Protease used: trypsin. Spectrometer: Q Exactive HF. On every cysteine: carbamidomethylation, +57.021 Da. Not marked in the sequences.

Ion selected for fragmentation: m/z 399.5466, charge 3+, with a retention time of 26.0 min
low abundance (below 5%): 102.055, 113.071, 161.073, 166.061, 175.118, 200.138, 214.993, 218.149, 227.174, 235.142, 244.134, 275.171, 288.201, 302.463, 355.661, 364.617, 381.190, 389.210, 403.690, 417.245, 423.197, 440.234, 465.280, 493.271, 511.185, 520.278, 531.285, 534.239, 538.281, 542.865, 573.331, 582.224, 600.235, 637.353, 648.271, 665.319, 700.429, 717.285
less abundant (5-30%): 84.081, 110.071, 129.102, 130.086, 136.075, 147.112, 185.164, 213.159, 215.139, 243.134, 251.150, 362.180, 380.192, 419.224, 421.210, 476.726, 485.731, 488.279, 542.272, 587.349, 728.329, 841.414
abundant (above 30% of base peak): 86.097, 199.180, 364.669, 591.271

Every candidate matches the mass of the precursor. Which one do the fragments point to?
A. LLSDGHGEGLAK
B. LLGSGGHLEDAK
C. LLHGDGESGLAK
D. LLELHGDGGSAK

The answer is D. The matched b and y ions number 5 for A, 5 for B, 5 for C and 11 for D.

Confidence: near certain
Fragment matches: 84.081 [imm K-NH3], 86.097 [imm L/I], 102.055 [imm E], 110.071 [imm H], 129.102 [y1-H2O], 130.086 [y1-NH3], 147.112 [y1], 199.180 [a2], 200.138 [y2-H2O], 215.139 [int LE-CO], 218.149 [y2], 227.174 [b2], 243.134 [int LE], 251.150 [int LH], 355.661 [y8-H2O 2+], 362.180 [int ELH-H2O], 364.669 [y8 2+], 380.192 [int ELH], 419.224 [y5], 421.210 [y9 2+], 423.197 [int LHGD], 476.726 [y10-H2O 2+], 485.731 [y10 2+], 493.271 [int LELH], 542.272 [y11 2+], 591.271 [y7], 728.329 [y8], 841.414 [y9]
Probably mixed in: VLVVNAGK/2 at m/z 400.26, with 213.159 [b2], 275.171 [y3], 389.210 [y4], 488.279 [y5], 587.349 [y6], 700.429 [y7]